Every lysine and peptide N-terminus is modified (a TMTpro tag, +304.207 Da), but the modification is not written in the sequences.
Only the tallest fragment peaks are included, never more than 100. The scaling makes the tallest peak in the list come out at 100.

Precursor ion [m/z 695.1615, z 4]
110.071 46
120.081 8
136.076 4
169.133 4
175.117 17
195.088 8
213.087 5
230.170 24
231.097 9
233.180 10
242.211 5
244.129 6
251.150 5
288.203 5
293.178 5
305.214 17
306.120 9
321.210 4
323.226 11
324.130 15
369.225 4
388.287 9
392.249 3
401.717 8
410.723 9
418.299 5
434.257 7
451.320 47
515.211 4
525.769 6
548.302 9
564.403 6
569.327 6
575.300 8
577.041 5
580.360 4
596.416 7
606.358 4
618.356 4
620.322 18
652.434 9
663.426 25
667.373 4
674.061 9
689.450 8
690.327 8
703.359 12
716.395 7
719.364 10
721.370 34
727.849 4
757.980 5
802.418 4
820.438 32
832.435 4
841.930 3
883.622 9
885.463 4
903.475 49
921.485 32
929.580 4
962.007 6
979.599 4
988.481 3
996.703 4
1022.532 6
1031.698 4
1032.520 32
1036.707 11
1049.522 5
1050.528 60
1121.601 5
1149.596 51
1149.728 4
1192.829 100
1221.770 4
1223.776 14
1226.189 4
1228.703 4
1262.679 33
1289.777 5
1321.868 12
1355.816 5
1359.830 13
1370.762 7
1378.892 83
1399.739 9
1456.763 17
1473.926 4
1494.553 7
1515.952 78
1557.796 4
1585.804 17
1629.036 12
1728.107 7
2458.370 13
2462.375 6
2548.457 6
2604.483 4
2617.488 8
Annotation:
y1 +K 451.320
y2 +K 883.622
y3 +I 996.703
y5 +PV 1192.829
y6 +E 1321.868
y7 +G 1378.892
y8 +H 1515.952
y9 +I 1629.036
y10 +V 1728.107
y12²⁺ +TE 979.599
b1 +E 434.257
b3 +GE 620.322
b4 +T 721.370
b5 +V 820.438
b6 +T 921.485
b7 +E 1050.528
b8 +V 1149.596
b9 +I 1262.679
b10 +H 1399.739
b11 +G 1456.763
b12 +E 1585.804
b13²⁺ +P 841.930
y6-H2O²⁺ 652.434
b4-H2O 703.359
b6-H2O 903.475
b7-H2O 1032.520
a7 1022.532
a8 1121.601
int. HG 195.088
int. ET-H2O 213.087
int. ET 231.097
int. IH 251.150
int. HGE-H2O 306.120
int. HGE 324.130
Imm-H 110.071
intact tag 305.214
Candidates, best first:
1. EGETVTEVIHGEPVIKK (99%)
Molecular formula: C106[13C]21H212N24[15N]6O37; Theoretical neutral mass: 2776.6156 Da; Mass error: +0.5 ppm; Explained intensity: 67%; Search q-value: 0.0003; Protein's organism: Mus musculus; Observed mass: 2776.617 Da

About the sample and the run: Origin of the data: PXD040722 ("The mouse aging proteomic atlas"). The sample under study is from Mus musculus. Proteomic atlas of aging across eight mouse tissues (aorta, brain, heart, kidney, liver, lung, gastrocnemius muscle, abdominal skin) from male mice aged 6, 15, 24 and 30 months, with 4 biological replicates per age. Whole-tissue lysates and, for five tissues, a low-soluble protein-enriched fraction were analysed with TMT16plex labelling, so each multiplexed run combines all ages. Sample details: strain: C57BL/6J; genotype: wild type; mixed in run: ages 6, 15, 24 and 30 months. The protease used was trypsin. Instrument | Orbitrap Fusion Lumos.